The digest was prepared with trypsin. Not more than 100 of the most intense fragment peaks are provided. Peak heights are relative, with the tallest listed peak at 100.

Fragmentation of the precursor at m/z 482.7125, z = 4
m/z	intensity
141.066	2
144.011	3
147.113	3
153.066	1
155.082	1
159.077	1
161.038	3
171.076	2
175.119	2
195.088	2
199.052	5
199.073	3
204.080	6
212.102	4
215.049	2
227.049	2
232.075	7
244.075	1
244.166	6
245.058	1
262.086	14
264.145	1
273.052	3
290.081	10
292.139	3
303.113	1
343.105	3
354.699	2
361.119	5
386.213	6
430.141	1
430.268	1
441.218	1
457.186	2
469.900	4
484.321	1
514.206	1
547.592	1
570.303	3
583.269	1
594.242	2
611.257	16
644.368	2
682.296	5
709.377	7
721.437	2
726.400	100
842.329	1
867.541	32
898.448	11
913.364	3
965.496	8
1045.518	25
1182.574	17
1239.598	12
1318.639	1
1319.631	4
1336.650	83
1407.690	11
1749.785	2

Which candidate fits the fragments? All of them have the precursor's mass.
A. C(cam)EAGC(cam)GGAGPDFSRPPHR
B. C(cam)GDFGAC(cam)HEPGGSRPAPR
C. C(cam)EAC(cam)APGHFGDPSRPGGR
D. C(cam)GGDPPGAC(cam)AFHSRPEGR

The answer is C(cam)EAC(cam)APGHFGDPSRPGGR, option C. The number of matched b and y ions is 3 for A, 1 for B, 12 for C and 1 for D.

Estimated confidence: almost certain
Fragment assignments: 726.40 y7, 1336.65 y13, 1045.52 y10, 1182.57 y11, 611.26 int(PGHFGD), 262.09 a2, 1239.60 y12, 1407.69 y14, 898.45 y9, 290.08 b2, 709.38 y7-NH3, 232.08 int(AC(cam)), 386.21 y4, 204.08 int(AC(cam)-CO), 361.12 b3, 212.10 int(PGG), 1319.63 y13-NH3, 469.90 y14+++, 343.11 b3-H2O, 292.14 int(PGH), 354.70 y7-H2O++, 457.19 int(HFGD), 195.09 int(GH), 1749.79 y17-H2O, 175.12 y1, 1318.64 y13-H2O, 155.08 int(PG), 303.11 int(AC(cam)A), 441.22 y9-NH3++